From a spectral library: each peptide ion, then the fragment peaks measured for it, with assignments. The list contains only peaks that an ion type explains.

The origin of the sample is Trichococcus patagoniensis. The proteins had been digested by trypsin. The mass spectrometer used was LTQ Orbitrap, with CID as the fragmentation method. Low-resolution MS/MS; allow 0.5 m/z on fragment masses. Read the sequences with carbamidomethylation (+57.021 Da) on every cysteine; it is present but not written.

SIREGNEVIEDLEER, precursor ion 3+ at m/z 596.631
(304.2 17) = y2
(357.2 14) = b3
(433.3 50) = y3
(443.2 69) = b8²⁺
(452.3 48) = y7²⁺
(490.9 14) = b9-H2O²⁺
(499.6 61) = b9²⁺
(564.1 61) = b10²⁺
(661.2 42) = y5
(786.3 21) = b7
(790.2 37) = y6
(885.5 49) = b8
(903.5 100) = y7
Confidence: confident

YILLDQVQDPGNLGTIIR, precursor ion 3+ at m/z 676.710
(276.8 8) = b2
(470.9 23) = y9²⁺
(502.1 8) = y4
(502.9 12) = b4
(528.5 14) = y10²⁺
(544.9 8) = b9²⁺
(583.1 14) = y11-H2O²⁺
(592.1 16) = y11²⁺
(618.0 10) = b5
(641.6 10) = y12²⁺
(735.2 100) = b13²⁺
(763.5 14) = y14²⁺ or b14²⁺
(810.5 7) = y15-H2O²⁺
(814.2 9) = b15²⁺
(820.2 6) = y15²⁺
(845.2 23) = b7
(861.8 8) = b16-H2O²⁺
(867.3 27) = y16-H2O²⁺
(870.6 16) = b16²⁺
(876.2 8) = y16²⁺
(940.4 13) = y9
(1088.3 41) = b9
Confidence: confident

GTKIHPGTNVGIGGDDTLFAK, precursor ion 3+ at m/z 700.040
(494.2 11) = b10-H2O²⁺
(503.1 20) = b10²⁺
(537.2 32) = b5
(579.2 21) = y5
(588.2 45) = b12²⁺
(607.8 9) = b13-H2O²⁺
(617.0 22) = b13²⁺
(781.6 85) = y16²⁺
(866.3 28) = y8
(906.6 9) = y18²⁺
(923.3 100) = y9
(924.3 54) = y9+i
(932.0 10) = b19-H2O²⁺
(941.2 19) = b19²⁺
(976.3 11) = b20²⁺
(1062.6 12) = b11
(1093.4 38) = y11
(1094.4 25) = y11+i
Confidence: confident

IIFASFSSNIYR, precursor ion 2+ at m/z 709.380
(226.9 12) = b2
(374.2 13) = b3
(514.2 13) = b5-H2O
(532.1 28) = b5
(565.1 19) = y4
(587.3 20) = y10-H2O²⁺
(596.0 51) = y10²⁺
(652.3 29) = y5
(661.1 23) = b6-H2O
(679.1 34) = b6
(700.1 30) = precursor-H2O²⁺
(739.2 59) = y6
(766.0 25) = b7
(853.2 19) = b8
(886.4 26) = y7
(967.4 13) = b9
(973.5 100) = y8
(1044.2 49) = y9
(1080.3 94) = b10
(1191.4 37) = y10
(1243.3 51) = b11
Confidence: confident